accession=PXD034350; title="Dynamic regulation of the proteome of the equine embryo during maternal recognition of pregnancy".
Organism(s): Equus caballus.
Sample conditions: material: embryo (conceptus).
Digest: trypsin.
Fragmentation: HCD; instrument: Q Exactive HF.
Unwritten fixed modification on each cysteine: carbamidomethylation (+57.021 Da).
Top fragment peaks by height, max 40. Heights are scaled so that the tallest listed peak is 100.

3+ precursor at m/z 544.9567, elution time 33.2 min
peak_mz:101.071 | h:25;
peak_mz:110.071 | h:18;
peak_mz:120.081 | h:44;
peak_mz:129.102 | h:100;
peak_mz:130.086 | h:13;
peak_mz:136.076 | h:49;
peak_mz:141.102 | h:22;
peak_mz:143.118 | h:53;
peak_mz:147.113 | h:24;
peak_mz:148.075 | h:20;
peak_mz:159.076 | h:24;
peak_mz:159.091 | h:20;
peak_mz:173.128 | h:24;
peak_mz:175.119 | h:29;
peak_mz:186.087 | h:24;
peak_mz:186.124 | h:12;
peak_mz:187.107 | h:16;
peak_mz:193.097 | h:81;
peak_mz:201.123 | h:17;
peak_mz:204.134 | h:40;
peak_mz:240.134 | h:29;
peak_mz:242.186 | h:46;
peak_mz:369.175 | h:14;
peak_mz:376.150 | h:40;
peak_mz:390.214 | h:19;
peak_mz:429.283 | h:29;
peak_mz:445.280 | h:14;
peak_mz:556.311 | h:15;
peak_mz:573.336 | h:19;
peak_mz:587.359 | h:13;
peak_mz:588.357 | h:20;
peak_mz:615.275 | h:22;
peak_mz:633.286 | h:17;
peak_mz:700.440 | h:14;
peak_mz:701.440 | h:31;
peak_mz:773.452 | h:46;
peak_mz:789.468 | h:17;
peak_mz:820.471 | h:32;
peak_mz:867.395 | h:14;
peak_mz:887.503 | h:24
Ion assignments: Q immonium 101.07; y1-H2O 129.10; y1-NH3 130.09; Y immonium 136.08; y1 147.11; b2-H2O 240.13; y2-H2O 242.19; int. PYD 376.15; y4 445.28; y5-NH3 556.31; y5 573.34; b5-H2O 615.28; b5 633.29; y7 773.45
Candidate sequences:
* EKPYDVQSLQNALK | 90%
Modifications: none
Precursor error: -2.2 ppm
Intensity explained: 41%
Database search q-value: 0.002
Species: Equus caballus
Observed mass: 1631.848 Da